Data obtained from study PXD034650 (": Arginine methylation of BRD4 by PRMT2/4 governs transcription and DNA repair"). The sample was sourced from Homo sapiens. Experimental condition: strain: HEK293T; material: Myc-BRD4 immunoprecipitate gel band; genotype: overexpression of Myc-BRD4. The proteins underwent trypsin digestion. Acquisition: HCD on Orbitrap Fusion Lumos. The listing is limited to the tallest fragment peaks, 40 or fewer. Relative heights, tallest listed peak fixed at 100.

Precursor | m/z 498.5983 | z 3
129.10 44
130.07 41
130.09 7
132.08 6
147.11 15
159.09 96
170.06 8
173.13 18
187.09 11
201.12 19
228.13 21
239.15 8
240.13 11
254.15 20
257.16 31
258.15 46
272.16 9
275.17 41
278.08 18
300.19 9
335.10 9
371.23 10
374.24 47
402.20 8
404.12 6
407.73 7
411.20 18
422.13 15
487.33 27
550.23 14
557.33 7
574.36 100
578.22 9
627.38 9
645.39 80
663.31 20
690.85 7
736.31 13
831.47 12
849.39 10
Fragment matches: y1-H2O 129.10 | y1-NH3 130.09 | y1 147.11 | immonium W 159.09 | internal-SL-CO 173.13 | internal-SL 201.12 | internal-VQ 228.13 | internal-ASL-H2O 254.15 | y2-H2O 257.16 | y2-NH3 258.15 | internal-ASL 272.16 | y2 275.17 | internal-NM[+31.9898] 278.08 | internal-SLV 300.19 | internal-NM[+31.9898]G 335.10 | internal-ASLV 371.23 | y3 374.24 | y7-NH3++ 407.73 | internal-NM[+31.9898]GS 422.13 | y4 487.33 | y5-NH3 557.33 | y5 574.36 | y6-H2O 627.38 | y6 645.39 | b6 663.31 | y12++ 690.85 | y7 831.47 | b7 849.39
Putative peptide: IKNM[+31.9898]GSWASLVQK (fairly confident)
Mods: dioxidation on M4; Formula: C65H108N18O20S; Calculated monoisotopic mass: 1492.7708 Da; Error: +1.5 ppm; Matched intensity: 83%; Cleavages seen: 8 of 12; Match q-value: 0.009; Observed mass: 1492.773 Da; Order taken from the database: K2-S6